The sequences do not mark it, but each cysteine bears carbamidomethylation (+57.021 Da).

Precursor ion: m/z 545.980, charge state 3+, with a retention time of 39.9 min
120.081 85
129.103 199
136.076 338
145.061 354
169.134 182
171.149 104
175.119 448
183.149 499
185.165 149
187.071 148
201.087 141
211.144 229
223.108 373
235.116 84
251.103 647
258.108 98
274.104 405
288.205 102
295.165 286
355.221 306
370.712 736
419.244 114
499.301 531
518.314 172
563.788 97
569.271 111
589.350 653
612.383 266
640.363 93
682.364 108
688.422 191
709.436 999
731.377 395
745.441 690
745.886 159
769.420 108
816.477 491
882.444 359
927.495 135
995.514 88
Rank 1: SKVTSPMPVPLGAPVR
Reliability: probable
Elemental formula: C73H126N20O20S | Share of listed intensity explained: 26% | Backbone bonds with an ion: 5 of 15 | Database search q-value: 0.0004 | Protein match: FHA domain-containing protein (FRAAL6750, Q0RB15) | Taxon: Frankia alni | Observed mass: 1634.918 Da | Order not fixed by the main ion series: S1-M7, P8-V9, G12-V15
Labelled peaks:
| m/z | ion |
|---|---|
| 175.119 | y1 |
| 499.301 | y5 |
| 612.383 | y6 |
| 709.436 | y7 |
| 355.221 | y7^2+ |
| 731.377 | b7 |
| 927.495 | b9 |
Probable second peptide in the scan: SGEAGVAVLMR, 2+, precursor 545.29. Ions: b2 145.061, b3 274.104, y3 419.244, y4 518.314, y5 589.350, y6 688.422, y7 745.441, y8 816.477

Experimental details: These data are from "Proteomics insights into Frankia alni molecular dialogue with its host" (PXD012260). The sample was sourced from Frankia alni ACN14a. Experimental condition: strain: ACN14a. Digested with trypsin. Spectra from Q Exactive.